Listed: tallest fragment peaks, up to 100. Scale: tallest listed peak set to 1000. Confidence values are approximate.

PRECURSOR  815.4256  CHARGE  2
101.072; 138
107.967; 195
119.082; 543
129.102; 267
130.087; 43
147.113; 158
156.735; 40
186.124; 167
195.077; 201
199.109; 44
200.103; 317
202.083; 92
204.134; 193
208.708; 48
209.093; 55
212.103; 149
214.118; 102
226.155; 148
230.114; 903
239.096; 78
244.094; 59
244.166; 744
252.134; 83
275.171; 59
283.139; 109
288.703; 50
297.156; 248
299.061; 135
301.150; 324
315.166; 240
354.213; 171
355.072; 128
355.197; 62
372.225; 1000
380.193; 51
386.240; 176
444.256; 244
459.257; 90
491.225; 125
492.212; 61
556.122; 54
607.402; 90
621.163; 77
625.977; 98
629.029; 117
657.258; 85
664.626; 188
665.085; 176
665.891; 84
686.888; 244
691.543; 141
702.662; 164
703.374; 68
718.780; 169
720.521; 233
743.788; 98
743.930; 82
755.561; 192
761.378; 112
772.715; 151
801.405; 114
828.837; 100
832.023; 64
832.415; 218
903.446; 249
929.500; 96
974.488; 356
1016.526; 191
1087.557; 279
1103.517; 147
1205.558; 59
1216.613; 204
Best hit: LSNVEASKENVSQPK
Probability correct: 99%
Calculated mass: 1628.8370 Da
Explained intensity: 36%
Bond coverage: 10 of 14
Protein match: Kinesin-like protein KIF20B (KIF20B, Q96Q89)
Organism: Homo sapiens
Neutral mass: 1628.837 Da
Peak annotations:
Imm-Q 101.07
y1-H2O 129.10
y1-NH3 130.09
y1 147.11
y2-H2O 226.16
y2 244.17
int SNV-H2O 283.14
b3-H2O 297.16
int SNV 301.15
b3 315.17
y3-H2O 354.21
y3-NH3 355.20
y3 372.23
y4 459.26
y7 801.41
y8 929.50
y9 1016.53
y10 1087.56
y11 1216.61

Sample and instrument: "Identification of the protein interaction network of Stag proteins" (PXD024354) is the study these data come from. The biological source of the sample is Homo sapiens. Sample details: strain: HCT116 RAD21-mAID-mClover OsTIR1; material: chromatin-bound protein immunoprecipitate. Enzyme used for proteolysis: trypsin. Source instrument: Q Exactive. The software merged each recognised isotope cluster into one peak at charge 1.